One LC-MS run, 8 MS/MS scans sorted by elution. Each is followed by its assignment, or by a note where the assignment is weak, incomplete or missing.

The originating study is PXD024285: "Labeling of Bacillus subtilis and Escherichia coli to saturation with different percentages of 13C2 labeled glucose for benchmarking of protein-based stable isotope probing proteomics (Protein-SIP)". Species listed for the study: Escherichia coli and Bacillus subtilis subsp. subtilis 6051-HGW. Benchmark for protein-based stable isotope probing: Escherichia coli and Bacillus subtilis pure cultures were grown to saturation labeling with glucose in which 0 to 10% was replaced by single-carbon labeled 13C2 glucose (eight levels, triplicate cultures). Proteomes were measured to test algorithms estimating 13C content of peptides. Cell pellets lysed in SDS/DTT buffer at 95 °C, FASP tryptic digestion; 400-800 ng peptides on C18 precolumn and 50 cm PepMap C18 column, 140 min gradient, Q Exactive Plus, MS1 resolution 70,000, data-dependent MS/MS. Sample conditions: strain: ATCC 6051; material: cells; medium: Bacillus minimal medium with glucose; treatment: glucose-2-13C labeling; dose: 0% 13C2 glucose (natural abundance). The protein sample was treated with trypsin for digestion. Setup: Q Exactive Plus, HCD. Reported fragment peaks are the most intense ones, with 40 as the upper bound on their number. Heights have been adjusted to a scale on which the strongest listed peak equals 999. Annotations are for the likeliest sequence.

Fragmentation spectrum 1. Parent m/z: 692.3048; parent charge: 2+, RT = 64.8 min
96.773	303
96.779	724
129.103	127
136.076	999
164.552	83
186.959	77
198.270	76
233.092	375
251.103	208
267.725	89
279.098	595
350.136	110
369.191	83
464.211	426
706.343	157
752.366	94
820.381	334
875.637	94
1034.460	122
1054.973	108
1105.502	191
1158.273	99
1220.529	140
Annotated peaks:
464.21 y4
706.34 y6
820.38 y7
1034.46 y9
1105.50 y10
1220.53 y11
279.10 b2
350.14 b3
129.10 y1-18
251.10 a2
136.08 imm(Y)
Peptide candidates:
1. YDADVNLEYN(-17.03)GK (moderate)
Measured neutral mass: 1382.595 Da

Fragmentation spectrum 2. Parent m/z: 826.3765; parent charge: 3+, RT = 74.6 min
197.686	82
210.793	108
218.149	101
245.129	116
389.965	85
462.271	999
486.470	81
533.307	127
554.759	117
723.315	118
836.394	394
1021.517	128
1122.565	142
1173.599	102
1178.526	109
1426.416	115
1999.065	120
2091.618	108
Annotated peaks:
218.15 y2
462.27 y4
533.31 y5
1021.52 y9
1122.57 y10
723.32 b7
836.39 b8
554.76 b11^2
1178.53 b12-17
245.13 internal-PF
Peptide candidates:
1. DAANHDVISNASC(+57.02)TTNC(+57.02)LAPFAK (high)
Modifications: carbamidomethylation on C13 and carbamidomethylation on C17 | Measured neutral mass: 2476.108 Da

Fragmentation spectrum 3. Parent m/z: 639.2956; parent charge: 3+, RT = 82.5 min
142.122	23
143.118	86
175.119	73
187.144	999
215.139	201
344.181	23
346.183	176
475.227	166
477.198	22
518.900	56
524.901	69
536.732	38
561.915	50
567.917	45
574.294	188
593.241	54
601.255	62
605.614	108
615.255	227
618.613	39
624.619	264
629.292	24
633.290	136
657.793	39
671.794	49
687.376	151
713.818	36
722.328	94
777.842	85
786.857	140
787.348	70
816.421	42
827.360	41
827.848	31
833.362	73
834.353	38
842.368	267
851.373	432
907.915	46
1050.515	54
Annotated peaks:
175.12 y1
346.18 y3
475.23 y4
574.29 y5
687.38 y6
816.42 y7
1050.52 y9
786.86 y14^2
524.90 y14^3
851.37 y15^2
567.92 y15^3
907.92 y16^2
605.61 y16^3
215.14 b2
344.18 b3
777.84 y14-18^2
842.37 y15-18^2
187.14 a2
633.29 p-18^3
Peptide candidates:
1. TLEEGQAVSFEIVEGNR with a calcium ion in place of two protons (+37.947 Da) (unlocalised) (high)
Measured neutral mass: 1914.865 Da

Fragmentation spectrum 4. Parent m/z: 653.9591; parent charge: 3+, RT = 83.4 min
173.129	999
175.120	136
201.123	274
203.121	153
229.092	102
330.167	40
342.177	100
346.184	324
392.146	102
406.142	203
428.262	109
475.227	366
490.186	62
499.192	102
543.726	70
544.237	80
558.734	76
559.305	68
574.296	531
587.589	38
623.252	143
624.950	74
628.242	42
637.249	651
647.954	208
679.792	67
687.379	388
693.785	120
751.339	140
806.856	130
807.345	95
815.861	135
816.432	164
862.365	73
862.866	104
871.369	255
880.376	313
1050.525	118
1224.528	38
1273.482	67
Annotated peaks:
175.12 y1
346.18 y3
475.23 y4
574.30 y5
687.38 y6
816.43 y7
1050.53 y9
751.34 y13^2
815.86 y14^2
544.24 y14^3
880.38 y15^2
624.95 y16^3
201.12 b2
330.17 b3
1273.48 b11
806.86 y14-18^2
807.35 y14-17^2
871.37 y15-18^2
173.13 a2
647.95 p-18^3
Peptide candidates:
1. SLEEGQEVSFEIVEGNR and a calcium ion in place of two protons (+37.947 Da), position not fixed by the fragments (high)
Measured neutral mass: 1958.855 Da

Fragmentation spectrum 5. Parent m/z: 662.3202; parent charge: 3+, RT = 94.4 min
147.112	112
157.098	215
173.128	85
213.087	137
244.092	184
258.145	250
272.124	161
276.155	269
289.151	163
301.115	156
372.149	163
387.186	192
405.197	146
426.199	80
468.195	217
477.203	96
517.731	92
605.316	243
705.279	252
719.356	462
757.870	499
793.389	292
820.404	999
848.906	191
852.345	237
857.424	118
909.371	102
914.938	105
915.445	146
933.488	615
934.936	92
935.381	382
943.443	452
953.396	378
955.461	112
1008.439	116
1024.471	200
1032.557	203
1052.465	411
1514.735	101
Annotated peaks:
147.11 y1
276.16 y2
405.20 y3
605.32 y5
719.36 y6
820.40 y7
933.49 y8
1032.56 y9
1514.74 y13
757.87 y13^2
793.39 y14^2
857.42 y15^2
914.94 y16^2
943.44 y17^2
157.10 b2
272.12 b3
705.28 b7
852.35 b8
953.40 b9
1052.47 b10
258.15 y2-18
387.19 y3-18
848.91 y15-17^2
934.94 y17-17^2
935.38 b9-18
1024.47 a10
244.09 internal-DQ
301.12 internal-GDQ
372.15 internal-GDQA
915.45 y16^2+i
Peptide candidates:
1. VGDQAPDFTVLTNSLEEK and a sodium ion in place of a proton (+21.982 Da), position not fixed by the fragments (high)
Measured neutral mass: 1983.939 Da

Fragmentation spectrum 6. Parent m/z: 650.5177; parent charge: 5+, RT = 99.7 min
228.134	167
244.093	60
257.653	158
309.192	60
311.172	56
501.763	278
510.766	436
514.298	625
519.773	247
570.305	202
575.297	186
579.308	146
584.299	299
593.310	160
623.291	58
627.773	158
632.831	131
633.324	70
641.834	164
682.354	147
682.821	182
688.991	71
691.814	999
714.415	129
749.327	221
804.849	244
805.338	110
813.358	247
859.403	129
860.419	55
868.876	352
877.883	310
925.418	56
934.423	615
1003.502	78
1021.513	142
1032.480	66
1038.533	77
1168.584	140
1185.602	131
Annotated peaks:
514.30 y6
257.65 y6^2
714.42 y8
691.81 y14^2
749.33 y15^2
813.36 y16^2
877.88 y17^2
934.42 y18^2
1032.48 y20^2
228.13 b2
1038.53 b9
519.77 b9^2
1185.60 b10
593.31 b10^2
641.83 b11^2
682.82 y14-18^2
804.85 y16-17^2
868.88 y17-18^2
925.42 y18-18^2
309.19 b3-18
1021.51 b9-17
510.77 b9-18^2
1168.58 b10-17
584.30 b10-18^2
632.83 b11-18^2
633.32 b11-17^2
682.35 b12-18^2
244.09 internal-QD
311.17 internal-PGGV
Peptide candidates:
1. QVVPVHYNTFPVIEQDPEAFADSLPGGVGK + a calcium ion in place of two protons (+37.947 Da) (site open) (low)
Measured neutral mass: 3247.552 Da

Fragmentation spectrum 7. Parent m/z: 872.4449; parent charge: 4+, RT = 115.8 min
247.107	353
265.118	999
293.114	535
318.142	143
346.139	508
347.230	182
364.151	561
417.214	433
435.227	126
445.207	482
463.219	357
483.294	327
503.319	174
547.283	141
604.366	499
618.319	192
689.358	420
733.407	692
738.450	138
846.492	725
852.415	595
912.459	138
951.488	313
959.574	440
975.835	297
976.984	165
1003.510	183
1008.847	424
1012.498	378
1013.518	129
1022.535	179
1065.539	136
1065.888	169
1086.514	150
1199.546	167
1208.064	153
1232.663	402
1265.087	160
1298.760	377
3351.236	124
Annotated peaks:
347.23 y3
503.32 y5
604.37 y6
733.41 y7
846.49 y8
959.57 y9
1298.76 y12
912.46 y17^2
976.98 y18^2
1012.50 y19^2
975.84 y27^3
1008.85 y28^3
1065.54 y30^3
293.11 b2
364.15 b3
463.22 b4
1208.06 b22^2
1003.51 y19-18^2
346.14 b3-18
445.21 b4-18
852.42 b16-17^2
1199.55 b22-17^2
265.12 a2
Peptide candidates:
1. EYAVVNLDKLNGFAEGTEVTPELLLETGVISK plus a calcium ion in place of two protons (+37.947 Da), site not determined (low)
Measured neutral mass: 3485.750 Da

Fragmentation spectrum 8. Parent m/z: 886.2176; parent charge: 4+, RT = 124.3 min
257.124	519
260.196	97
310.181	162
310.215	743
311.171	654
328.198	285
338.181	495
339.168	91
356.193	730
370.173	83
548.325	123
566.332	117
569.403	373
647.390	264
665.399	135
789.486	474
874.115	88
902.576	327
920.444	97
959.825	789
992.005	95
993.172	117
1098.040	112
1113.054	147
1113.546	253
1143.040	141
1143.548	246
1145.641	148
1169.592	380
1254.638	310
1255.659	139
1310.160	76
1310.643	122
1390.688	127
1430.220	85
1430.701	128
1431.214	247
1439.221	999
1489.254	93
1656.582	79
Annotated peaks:
260.20 y2
569.40 y5
789.49 y7
902.58 y8
1145.64 y10
1113.05 y20^2
1169.59 y21^2
1254.64 y23^2
1390.69 y26^2
1439.22 y27^2
257.12 b3
356.19 b4
566.33 b6
665.40 b7
1310.16 y24-17^2
1430.22 y27-18^2
1430.70 y27-17^2
338.18 b4-18
339.17 b4-17
548.33 b6-18
647.39 b7-18
328.20 a4
370.17 internal-PGSQ
1431.21 y27-17^2+i
Peptide candidates:
1. QAGVPIVPGSQGIIENVEEAVSLANEIGYPVIIK plus a calcium ion in place of two protons (+37.947 Da), site not determined (low)
Measured neutral mass: 3540.841 Da